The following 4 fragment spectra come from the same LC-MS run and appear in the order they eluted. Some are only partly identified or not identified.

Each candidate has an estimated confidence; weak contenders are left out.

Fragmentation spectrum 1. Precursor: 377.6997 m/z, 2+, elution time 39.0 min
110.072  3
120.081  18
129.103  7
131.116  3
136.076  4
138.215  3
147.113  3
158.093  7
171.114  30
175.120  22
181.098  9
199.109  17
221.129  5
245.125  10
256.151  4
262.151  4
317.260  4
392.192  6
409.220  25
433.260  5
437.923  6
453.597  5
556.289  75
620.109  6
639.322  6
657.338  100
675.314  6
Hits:
1) PTFFSR: secure, 99%
Peak identities: 657.34 -> y5; 556.29 -> y4; 171.11 -> a2; 409.22 -> y3; 175.12 -> y1; 120.08 -> immonium F; 199.11 -> b2; 245.13 -> y2-NH3; 181.10 -> b2-H2O; 158.09 -> y1-NH3; 639.32 -> y5-H2O; 392.19 -> y3-NH3; 262.15 -> y2

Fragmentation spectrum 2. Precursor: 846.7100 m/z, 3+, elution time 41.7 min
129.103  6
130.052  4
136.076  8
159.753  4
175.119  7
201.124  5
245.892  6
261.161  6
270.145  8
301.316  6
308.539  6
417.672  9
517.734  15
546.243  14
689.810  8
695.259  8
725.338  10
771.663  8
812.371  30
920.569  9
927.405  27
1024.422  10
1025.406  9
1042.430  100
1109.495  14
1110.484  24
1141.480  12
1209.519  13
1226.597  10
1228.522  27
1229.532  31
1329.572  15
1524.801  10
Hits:
1) YGSGSGQQ(+0.98)SVTGVTSVDDSNSYWR: outside chance, 35%
2) YGSGSGQ(+0.98)QSVTGVTSVDDSNSYWR: outside chance, 35%
3) YGSGSGQQSVTGVTSVDDSNSYWR at M+1: outside chance, 15%
Peak identities for the leading candidate: 1042.43 -> y8; 1229.53 -> y10 isotope; 812.37 -> y6; 1228.52 -> y10; 927.41 -> y7; 1110.48 -> b12; 1329.57 -> y11; 1209.52 -> b13; 1141.48 -> y9; 725.34 -> y5; 1024.42 -> y8-H2O; 1025.41 -> y8-NH3; 136.08 -> immonium Y; 175.12 -> y1; 201.12 -> int. VT

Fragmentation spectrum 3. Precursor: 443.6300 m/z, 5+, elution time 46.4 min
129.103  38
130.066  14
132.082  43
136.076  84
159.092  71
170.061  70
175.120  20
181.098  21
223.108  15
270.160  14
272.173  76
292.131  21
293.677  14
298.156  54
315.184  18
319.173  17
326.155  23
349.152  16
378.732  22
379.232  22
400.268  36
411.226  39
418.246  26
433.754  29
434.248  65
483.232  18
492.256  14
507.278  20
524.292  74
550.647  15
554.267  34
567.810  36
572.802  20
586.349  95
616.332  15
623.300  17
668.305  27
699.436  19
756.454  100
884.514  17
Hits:
1) WKPPMIDN(+0.98)PSYQGIWKPR: probable, 95%
Peak identities: 756.45 -> y6; 586.35 -> y4; 136.08 -> immonium Y; 272.17 -> y2; 524.29 -> y8++; 159.09 -> immonium W; 434.25 -> y7-NH3++; 298.16 -> b2-NH3; 411.23 -> y10+++; 567.81 -> y9++; 400.27 -> y3; 554.27 -> int. PPMID; 326.16 -> int. PPM; 378.73 -> y6++; 292.13 -> int. YQ; 175.12 -> y1; 699.44 -> y5; 483.23 -> b8-H2O++; 315.18 -> b2; 623.30 -> b5-NH3; 884.51 -> y7; 349.15 -> int. YQG; 616.33 -> y10++; 293.68 -> y4++

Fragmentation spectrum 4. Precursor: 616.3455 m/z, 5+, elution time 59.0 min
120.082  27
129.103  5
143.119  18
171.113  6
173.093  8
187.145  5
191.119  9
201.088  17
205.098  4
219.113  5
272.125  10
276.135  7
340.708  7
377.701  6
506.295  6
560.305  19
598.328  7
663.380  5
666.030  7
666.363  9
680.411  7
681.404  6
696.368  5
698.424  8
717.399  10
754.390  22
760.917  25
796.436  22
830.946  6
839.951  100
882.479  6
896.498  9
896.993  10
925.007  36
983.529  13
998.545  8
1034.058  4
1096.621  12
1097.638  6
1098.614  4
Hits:
1) QKVQLTIAEAFGISASSLHLTKPTFFSR: probable, 90%
Peak identities: 839.95 -> y15++; 925.01 -> y17++; 120.08 -> immonium F; 760.92 -> y13++; 754.39 -> y6; 796.44 -> y14++; 560.31 -> y15+++; 143.12 -> int. GI-CO; 201.09 -> int. AE; 983.53 -> y8; 1096.62 -> y9; 896.99 -> y16++ isotope; 272.13 -> int. AEA; 717.40 -> y12++; 666.36 -> y18+++ isotope; 191.12 -> int. AF-CO; 896.50 -> y16++; 998.55 -> y18++; 173.09 -> int. AE-CO; 698.42 -> b6; 680.41 -> b6-H2O; 666.03 -> y18+++; 340.71 -> b6-H2O++; 276.14 -> int. AFG; 830.95 -> y15-H2O++; 681.40 -> b6-NH3; 882.48 -> y7; 506.30 -> b9++; 171.11 -> int. GI; 377.70 -> y6++; 219.11 -> int. AF; 205.10 -> int. FG; 1034.06 -> y19++; 1098.61 -> b21++

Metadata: The origin of the sample is Homo sapiens. Protease: trypsin. Fragment ions were generated by HCD.